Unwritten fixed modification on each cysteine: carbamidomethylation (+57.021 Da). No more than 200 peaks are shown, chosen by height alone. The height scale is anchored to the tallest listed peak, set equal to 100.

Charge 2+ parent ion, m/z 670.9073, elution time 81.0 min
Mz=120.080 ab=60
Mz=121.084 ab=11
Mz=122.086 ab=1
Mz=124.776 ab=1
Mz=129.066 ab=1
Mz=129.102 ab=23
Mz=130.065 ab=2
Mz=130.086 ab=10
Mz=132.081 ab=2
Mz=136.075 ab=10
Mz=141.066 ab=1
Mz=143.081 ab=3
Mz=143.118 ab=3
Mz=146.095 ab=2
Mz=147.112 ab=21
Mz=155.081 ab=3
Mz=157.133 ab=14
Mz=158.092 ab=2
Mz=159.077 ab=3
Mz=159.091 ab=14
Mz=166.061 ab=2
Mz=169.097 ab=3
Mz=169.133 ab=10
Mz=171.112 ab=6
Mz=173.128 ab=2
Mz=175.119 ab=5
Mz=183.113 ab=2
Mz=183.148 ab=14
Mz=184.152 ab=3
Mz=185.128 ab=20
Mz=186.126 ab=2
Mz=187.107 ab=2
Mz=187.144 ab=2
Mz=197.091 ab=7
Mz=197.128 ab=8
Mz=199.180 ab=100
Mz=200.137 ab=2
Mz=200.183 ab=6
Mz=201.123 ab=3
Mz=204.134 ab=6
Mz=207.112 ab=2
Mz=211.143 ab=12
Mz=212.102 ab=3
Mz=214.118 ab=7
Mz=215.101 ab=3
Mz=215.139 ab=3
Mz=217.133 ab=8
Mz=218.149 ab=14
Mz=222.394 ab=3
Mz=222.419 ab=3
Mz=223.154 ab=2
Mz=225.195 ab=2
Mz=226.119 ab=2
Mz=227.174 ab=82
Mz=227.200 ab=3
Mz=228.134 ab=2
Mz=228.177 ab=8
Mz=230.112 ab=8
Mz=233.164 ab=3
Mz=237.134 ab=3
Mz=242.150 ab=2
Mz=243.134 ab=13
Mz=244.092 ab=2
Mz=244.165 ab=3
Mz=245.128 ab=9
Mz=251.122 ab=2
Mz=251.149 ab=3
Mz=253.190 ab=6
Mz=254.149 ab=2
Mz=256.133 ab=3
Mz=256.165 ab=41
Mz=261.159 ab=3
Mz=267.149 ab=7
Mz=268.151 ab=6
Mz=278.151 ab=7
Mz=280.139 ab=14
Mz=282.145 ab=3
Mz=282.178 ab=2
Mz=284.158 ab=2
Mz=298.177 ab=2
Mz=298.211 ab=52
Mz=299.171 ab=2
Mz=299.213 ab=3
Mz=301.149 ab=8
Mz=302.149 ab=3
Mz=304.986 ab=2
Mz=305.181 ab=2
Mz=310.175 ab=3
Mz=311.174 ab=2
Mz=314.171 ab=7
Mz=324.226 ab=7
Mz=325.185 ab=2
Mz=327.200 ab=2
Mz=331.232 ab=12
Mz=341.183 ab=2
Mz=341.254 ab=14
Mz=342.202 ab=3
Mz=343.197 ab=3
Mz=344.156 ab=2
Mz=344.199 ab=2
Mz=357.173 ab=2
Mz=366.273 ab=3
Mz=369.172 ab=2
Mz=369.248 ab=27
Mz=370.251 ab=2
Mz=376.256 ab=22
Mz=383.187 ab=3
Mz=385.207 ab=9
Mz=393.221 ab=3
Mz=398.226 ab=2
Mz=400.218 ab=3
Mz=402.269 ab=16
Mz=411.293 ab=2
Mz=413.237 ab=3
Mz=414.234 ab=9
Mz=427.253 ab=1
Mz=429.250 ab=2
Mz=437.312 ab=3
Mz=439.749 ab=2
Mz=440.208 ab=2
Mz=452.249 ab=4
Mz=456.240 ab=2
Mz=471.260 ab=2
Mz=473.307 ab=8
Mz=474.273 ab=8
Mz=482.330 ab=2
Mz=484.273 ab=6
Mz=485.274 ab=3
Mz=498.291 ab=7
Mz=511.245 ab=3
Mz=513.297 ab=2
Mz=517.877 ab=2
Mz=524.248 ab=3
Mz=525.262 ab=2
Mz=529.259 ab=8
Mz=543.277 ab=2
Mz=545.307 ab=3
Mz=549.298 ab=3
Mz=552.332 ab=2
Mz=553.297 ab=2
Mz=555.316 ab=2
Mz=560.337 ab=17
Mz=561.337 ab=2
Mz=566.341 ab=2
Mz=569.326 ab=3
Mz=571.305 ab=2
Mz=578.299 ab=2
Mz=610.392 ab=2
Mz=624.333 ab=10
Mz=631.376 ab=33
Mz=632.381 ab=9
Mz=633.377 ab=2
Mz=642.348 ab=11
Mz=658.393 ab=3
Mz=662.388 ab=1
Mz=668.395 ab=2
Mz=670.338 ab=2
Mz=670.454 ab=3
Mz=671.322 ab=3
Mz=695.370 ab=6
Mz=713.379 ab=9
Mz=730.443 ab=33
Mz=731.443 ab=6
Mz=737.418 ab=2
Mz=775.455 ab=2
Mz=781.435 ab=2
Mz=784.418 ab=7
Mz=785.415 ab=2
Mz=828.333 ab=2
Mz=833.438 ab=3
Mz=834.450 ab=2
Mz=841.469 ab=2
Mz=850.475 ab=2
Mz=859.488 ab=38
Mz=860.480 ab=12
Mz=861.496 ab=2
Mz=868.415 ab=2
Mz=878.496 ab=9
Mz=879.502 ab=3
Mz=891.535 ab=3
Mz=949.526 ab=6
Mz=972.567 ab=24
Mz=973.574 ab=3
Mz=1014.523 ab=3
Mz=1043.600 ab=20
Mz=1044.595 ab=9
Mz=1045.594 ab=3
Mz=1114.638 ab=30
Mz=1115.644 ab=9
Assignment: LLAALEVASAALAK
Match probability: 99%
PTMs: none
Share of listed intensity explained: 58%
Backbone bonds with an ion: 12 of 13
Observed mass: 1339.800 Da
Order not fixed by the main ion series: none
Assigned peaks:
y1-H2O	129.102
y1-NH3	130.086
AS-H2O internal	141.066
AA internal	143.081
VA-CO internal	143.118
y1	147.112
LA-CO internal	157.133
AS internal	159.077
VA internal	171.112
LA internal	185.128
a2	199.180
y2-H2O	200.137
a2 13C	200.183
y2-NH3	201.123
ASA-H2O internal	212.102
LE-CO internal	215.139
y2	218.149
b2	227.174
b2 13C	228.177
ASA internal	230.112
LE internal	243.134
LAA internal	256.165
b3	298.211
b3 13C	299.213
ASAA internal	301.149
ALE internal	314.171
AALA internal	327.200
y3	331.232
a4	341.254
LEV internal	342.202
SAAL internal	343.197
b4	369.248
b4 13C	370.251
AALE internal	385.207
y4	402.269
ALEV internal	413.237
y5	473.307
b5	482.330
y11-H2O^2	513.297
y6	560.337
y6 13C	561.337
y7	631.376
y7 13C	632.381
p-NH3^2	662.388
y8	730.443
y8 13C	731.443
y9-H2O	841.469
y9	859.488
y10	972.567
y10 13C	973.574
y11	1043.600
y11 13C	1044.595
y11 13C2	1045.594
y12	1114.638
y12 13C	1115.644

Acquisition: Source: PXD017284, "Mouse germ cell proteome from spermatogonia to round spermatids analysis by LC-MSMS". The sample analysed here came from Mus musculus. The sample: material: male germ cells; fraction: fraction 5. The digest was prepared with trypsin. MS instrument: Q Exactive HF | fragmentation: HCD.